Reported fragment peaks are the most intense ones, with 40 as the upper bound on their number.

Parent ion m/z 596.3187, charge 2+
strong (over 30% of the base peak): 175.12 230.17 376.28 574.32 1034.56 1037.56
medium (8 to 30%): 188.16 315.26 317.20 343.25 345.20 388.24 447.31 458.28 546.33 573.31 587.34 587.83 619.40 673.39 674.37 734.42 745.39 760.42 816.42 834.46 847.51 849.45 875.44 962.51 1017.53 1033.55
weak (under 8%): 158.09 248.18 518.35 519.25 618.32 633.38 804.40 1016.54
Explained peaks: 158.09 y1-NH3+, 175.12 y1+, 230.17 cleaved tag, 317.20 b1+, 388.24 b2+, 519.25 y4+, 546.33 a3+, 574.32 b3+, 618.32 y5+, 673.39 b4+, 760.42 b5+, 804.40 y6+, 875.44 y7+, 1017.53 b7+
Top hit: (tmt)-SAWVSQER [almost certain, 99%]
Modified residues: a TMT 6/10/11-plex tag on the N-terminus
Chemical formula: C49[13C]4H83N14[15N]O16
Precursor mass error: -1.5 ppm
Explained intensity: 39%
Cleavages seen: 6 of 7
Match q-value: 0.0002
Stretches of unproven order: Q6-E7

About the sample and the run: Species in the dataset: Homo sapiens and Mus musculus. Sample conditions: method: TMT isobaric labelling, high pH reversed-phase fractionation, nanoLC-MS/MS DDA; fraction: fraction 10. Proteolysis was carried out with trypsin. Peptide fragmentation: HCD.